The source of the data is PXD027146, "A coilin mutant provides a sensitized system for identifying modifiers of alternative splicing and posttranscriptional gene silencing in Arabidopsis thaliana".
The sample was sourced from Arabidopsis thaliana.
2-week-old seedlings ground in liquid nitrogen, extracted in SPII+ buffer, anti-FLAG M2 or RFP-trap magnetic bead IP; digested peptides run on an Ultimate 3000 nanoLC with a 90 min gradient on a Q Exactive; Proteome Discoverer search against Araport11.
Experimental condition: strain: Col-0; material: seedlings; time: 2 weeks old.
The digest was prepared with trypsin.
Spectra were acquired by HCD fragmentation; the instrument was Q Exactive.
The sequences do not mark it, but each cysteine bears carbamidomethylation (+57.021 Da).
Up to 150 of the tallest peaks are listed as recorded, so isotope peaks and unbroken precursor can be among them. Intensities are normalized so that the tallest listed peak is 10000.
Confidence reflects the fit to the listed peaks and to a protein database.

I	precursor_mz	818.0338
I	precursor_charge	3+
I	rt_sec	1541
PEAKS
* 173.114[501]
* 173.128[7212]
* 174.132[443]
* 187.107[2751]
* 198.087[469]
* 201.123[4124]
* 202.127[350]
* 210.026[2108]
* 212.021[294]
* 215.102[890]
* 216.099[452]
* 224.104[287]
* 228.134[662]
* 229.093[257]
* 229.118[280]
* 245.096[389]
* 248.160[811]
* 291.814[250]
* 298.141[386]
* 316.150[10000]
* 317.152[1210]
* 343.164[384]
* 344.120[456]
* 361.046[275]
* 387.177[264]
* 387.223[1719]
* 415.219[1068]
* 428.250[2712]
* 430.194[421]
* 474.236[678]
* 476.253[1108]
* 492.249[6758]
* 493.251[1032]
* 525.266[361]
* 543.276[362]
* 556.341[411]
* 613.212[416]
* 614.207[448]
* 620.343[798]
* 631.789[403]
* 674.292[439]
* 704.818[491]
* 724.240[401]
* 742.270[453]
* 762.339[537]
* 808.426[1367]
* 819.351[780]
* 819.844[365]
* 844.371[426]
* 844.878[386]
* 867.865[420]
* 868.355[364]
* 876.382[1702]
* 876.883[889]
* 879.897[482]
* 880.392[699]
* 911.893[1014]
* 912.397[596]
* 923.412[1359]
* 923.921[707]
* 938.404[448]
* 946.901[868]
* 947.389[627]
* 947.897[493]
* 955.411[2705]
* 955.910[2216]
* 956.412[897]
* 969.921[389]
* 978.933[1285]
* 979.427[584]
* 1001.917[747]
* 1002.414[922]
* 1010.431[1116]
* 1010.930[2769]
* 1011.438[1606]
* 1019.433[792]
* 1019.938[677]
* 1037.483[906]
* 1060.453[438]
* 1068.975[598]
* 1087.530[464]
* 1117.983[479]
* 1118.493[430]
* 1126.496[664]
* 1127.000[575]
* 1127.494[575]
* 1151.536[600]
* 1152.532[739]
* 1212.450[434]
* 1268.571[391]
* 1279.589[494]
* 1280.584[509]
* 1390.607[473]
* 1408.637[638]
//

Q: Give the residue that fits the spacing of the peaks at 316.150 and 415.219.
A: A residue mass of 99.068, that of valine (V), matches the observed gap of 99.069.

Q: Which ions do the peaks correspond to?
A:
m/z 248.160: y2
m/z 492.249: y4
m/z 620.343: y5
m/z 808.426: y7
m/z 1037.483: y9
m/z 1151.536: y10
m/z 1279.589: y11
m/z 1408.637: y12
m/z 704.818: y12^2
m/z 762.339: y13^2
m/z 876.382: y15^2
m/z 911.893: y16^2
m/z 955.411: y17^2
m/z 1019.433: y18^2
m/z 1068.975: y19^2
m/z 1126.496: y20^2
m/z 201.123: b2
m/z 316.150: b3
m/z 415.219: b4
m/z 543.276: b5
m/z 428.250: y4-CH4SO
m/z 474.236: y4-H2O
m/z 556.341: y5-CH4SO
m/z 1087.530: y10-CH4SO
m/z 631.789: y11-NH3^2
m/z 867.865: y15-NH3^2
m/z 879.897: y16-CH4SO^2
m/z 923.412: y17-CH4SO^2
m/z 946.901: y17-NH3^2
m/z 1010.431: y18-H2O^2
m/z 1010.930: y18-NH3^2
m/z 1060.453: y19-NH3^2
m/z 1117.983: y20-NH3^2
m/z 298.141: b3-H2O
m/z 525.266: b5-H2O
m/z 173.128: a2
m/z 387.223: a4
m/z 187.107: internal-DV-CO
m/z 198.087: internal-QS-H2O
m/z 215.102: internal-DV
m/z 216.099: internal-QS
m/z 228.134: internal-VQ
m/z 229.093: internal-NN
m/z 229.118: internal-LD
m/z 245.096: internal-PM[Oxidation]
m/z 343.164: internal-DVQ
m/z 344.120: internal-NND
m/z 430.194: internal-DVQS
m/z 174.132: a2 13C
m/z 202.127: b2 13C
m/z 317.152: b3 13C
m/z 493.251: y4 13C
m/z 876.883: y15^2 13C
m/z 880.392: y16-CH4SO^2 13C
m/z 912.397: y16^2 13C
m/z 923.921: y17-CH4SO^2 13C
m/z 955.910: y17^2 13C
m/z 956.412: y17^2 13C2
m/z 1011.438: y18-NH3^2 13C
m/z 1019.938: y18^2 13C
m/z 1118.493: y20-NH3^2 13C
m/z 1127.000: y20^2 13C
m/z 1127.494: y20^2 13C2
m/z 1152.532: y10 13C
m/z 1280.584: y11 13C

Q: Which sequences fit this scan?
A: SLDVQSANNDEQNNDSTKPM[Oxidation]TK, probability 0.99

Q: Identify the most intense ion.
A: The ion at m/z 316.150 is b3, corresponding to the first 3 residues (SLD), charge 1+.